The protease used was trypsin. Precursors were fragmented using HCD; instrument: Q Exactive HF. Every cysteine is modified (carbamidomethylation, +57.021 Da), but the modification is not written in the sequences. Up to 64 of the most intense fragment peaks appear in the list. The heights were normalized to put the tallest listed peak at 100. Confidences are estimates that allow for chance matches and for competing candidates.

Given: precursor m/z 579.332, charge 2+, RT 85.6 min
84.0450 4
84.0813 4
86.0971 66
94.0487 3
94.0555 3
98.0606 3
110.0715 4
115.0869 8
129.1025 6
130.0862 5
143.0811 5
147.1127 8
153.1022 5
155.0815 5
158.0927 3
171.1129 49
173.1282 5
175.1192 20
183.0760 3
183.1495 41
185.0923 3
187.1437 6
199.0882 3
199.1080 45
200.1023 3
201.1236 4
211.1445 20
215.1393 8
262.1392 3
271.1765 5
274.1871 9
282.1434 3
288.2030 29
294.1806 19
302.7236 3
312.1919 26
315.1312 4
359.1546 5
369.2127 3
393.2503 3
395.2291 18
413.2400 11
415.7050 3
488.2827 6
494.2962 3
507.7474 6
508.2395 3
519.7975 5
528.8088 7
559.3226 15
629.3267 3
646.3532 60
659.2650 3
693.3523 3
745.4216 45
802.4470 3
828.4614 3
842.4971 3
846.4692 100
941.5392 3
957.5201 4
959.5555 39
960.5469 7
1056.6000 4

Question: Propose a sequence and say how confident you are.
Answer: TPITVSAAELR [99%]

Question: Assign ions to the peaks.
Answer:
84.0450: imm(E-H2O)
86.0971: imm(L/I)
115.0869: internal-AA-CO
143.0811: internal-AA
158.0927: y1-NH3+
171.1129: a2+
173.1282: internal-TV-CO
175.1192: y1+
183.1495: internal-PI-CO
187.1437: internal-IT-CO
199.1080: b2+
201.1236: internal-TV
211.1445: internal-PI
215.1393: internal-IT
271.1765: y2-NH3+
288.2030: y2+
294.1806: b3-H2O+
312.1919: b3+
359.1546: internal-SAAE
395.2291: b4-H2O+
413.2400: b4+
488.2827: y4+
494.2962: b5-H2O+
519.7975: y10-H2O++
528.8088: y10++
559.3226: y5+
629.3267: y6-NH3+
646.3532: y6+
745.4216: y7+
828.4614: y8-H2O+
846.4692: y8+
941.5392: y9-H2O+
959.5555: y9+
1056.6000: y10+

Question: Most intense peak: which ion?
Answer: The ion observed at m/z 846.4692 is y8+. It represents the last 8 residues (TVSAAELR), charge 1+.

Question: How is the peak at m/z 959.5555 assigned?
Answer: m/z 959.5555 is labelled y9+, which refers to the last 9 residues (ITVSAAELR), charge 1+.

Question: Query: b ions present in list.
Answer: b2, b3 and b4.